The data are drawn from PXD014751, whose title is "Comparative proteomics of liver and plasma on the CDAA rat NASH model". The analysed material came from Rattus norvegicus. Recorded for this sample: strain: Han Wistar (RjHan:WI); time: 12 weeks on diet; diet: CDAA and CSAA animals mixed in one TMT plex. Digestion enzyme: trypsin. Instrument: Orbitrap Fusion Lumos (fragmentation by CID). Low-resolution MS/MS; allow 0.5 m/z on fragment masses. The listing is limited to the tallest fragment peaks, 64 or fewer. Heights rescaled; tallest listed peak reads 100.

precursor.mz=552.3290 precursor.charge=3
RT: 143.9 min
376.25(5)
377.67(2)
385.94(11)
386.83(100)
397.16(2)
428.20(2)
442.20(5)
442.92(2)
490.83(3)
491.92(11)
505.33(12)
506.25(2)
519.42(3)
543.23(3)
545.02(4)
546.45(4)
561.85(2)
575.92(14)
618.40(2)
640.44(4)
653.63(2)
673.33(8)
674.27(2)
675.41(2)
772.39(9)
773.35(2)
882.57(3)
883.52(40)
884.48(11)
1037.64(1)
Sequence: [TMT6plex]-VNTEPLPGIEK[TMT6plex] (prob. 99%)
PTMs: a TMT 6/10/11-plex tag on the N-terminus and a TMT 6/10/11-plex tag on K11
Elemental formula: C69[13C]8H129N15[15N]2O22
Explained intensity: 92%
Bond coverage: 7 of 10
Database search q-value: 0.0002
Identified fragments:
376.25  y1
505.33  y2
618.40  y3
675.41  y4
772.39  y5
386.83  y5++
491.92  y7++
673.33  b4
385.94  b5++
883.52  b6
442.20  b6++
490.83  b7++
1037.64  b8
519.42  b8++
575.92  b9++
640.44  b10++
546.45  prec-H2O+++
506.25  y2 isotope
674.27  b4 isotope
773.35  y5 isotope
884.48  b6 isotope